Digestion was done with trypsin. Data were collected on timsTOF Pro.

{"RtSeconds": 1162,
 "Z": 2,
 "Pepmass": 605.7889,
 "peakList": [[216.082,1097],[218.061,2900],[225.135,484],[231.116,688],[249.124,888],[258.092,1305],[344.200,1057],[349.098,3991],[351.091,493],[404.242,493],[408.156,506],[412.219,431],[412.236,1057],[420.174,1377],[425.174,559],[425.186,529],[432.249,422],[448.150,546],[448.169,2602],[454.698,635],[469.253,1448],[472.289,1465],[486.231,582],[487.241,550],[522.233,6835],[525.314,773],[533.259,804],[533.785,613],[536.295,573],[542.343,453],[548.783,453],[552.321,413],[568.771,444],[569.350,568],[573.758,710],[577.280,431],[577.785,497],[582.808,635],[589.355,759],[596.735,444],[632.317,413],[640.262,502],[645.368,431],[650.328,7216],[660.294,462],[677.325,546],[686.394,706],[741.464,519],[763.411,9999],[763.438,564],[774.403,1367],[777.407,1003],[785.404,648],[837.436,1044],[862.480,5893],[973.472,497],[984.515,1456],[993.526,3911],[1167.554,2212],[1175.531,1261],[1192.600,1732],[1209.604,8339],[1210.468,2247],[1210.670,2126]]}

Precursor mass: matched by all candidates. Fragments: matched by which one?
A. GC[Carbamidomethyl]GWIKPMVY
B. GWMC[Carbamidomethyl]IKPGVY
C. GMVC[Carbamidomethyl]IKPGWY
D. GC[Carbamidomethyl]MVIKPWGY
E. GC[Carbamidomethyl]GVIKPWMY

D

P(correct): 0.99
Annotated peaks: 218.061 -> b2, 231.116 -> internal MV, 344.200 -> internal MVI, 349.098 -> b3, 412.236 -> internal KPW, 420.174 -> a4, 425.186 -> y3, 448.169 -> b4, 469.253 -> internal KPWG, 522.233 -> y4, 525.314 -> internal IKPW, 568.771 -> y9-NH3++, 577.280 -> y9++, 577.785 -> y9++ M+1, 650.328 -> y5, 763.411 -> y6, 862.480 -> y7, 993.526 -> y8